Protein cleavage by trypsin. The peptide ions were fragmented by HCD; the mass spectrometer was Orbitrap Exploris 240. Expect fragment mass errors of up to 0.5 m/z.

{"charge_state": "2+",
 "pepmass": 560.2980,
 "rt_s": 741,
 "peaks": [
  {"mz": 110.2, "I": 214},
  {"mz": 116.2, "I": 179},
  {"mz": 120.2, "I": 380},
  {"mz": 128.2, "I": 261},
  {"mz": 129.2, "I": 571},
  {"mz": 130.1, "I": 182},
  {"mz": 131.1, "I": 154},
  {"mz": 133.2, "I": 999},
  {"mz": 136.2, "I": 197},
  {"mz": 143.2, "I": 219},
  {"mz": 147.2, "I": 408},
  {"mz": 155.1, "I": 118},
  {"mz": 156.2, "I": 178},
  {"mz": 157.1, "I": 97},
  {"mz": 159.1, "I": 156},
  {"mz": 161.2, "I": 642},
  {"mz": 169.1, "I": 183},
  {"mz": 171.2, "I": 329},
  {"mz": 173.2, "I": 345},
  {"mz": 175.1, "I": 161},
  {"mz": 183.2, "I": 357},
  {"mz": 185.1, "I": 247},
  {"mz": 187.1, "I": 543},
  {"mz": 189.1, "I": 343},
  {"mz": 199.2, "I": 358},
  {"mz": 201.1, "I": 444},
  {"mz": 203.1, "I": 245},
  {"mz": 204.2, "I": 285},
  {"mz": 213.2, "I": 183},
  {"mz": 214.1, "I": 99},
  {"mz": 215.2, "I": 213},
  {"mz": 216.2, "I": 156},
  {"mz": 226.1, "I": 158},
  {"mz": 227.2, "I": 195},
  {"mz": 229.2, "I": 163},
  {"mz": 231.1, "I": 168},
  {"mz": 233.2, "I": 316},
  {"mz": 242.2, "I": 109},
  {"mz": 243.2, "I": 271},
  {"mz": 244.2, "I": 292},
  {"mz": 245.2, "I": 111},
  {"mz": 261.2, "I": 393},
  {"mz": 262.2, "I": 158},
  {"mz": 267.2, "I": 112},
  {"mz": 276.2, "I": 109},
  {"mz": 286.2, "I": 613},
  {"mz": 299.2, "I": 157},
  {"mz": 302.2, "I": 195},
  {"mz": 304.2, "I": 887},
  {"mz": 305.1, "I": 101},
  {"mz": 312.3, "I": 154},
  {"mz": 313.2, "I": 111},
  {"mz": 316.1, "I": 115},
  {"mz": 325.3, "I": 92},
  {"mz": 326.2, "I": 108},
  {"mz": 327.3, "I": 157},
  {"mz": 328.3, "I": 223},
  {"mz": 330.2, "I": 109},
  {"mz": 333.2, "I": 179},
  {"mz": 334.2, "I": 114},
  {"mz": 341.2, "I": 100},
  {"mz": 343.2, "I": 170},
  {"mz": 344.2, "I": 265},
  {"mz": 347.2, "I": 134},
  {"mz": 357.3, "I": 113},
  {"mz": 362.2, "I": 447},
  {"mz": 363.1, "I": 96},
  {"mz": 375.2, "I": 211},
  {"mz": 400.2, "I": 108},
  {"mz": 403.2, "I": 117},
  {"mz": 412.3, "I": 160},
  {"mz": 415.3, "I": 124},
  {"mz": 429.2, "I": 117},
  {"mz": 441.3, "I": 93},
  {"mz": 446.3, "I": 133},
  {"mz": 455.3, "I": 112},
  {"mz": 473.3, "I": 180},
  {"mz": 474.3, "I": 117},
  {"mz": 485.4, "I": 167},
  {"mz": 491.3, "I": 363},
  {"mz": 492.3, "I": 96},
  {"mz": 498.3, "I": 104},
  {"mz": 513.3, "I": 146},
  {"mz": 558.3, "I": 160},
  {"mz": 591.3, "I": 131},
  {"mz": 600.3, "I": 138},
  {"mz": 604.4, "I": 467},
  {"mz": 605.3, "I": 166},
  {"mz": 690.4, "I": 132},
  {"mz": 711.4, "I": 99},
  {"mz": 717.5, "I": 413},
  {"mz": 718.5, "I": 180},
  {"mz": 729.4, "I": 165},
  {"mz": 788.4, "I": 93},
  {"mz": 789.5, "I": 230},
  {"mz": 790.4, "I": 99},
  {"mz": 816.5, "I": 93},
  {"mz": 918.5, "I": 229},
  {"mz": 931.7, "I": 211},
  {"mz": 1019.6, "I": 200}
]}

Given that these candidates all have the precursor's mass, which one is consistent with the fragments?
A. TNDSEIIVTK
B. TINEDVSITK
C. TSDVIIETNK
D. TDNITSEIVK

C, which is TSDVIIETNK. Totals of matched b and y ions: 4 for A, 2 for B, 12 for C and 2 for D.

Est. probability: 99%
Explained peaks:
  129.2 y1-H2O+
  147.2 y1+
  161.2 a2+
  171.2 b2-H2O+
  189.1 b2+
  243.2 y2-H2O+
  244.2 y2-NH3+
  261.2 y2+
  276.2 a3+
  286.2 b3-H2O+
  304.2 b3+
  344.2 y3-H2O+
  362.2 y3+
  363.1 y3+ isotope
  375.2 a4+
  403.2 b4+
  473.3 y4-H2O+
  491.3 y4+
  492.3 y4+ isotope
  498.3 b5-H2O+
  604.4 y5+
  605.3 y5+ isotope
  717.5 y6+
  718.5 y6+ isotope
  816.5 y7+
  931.7 y8+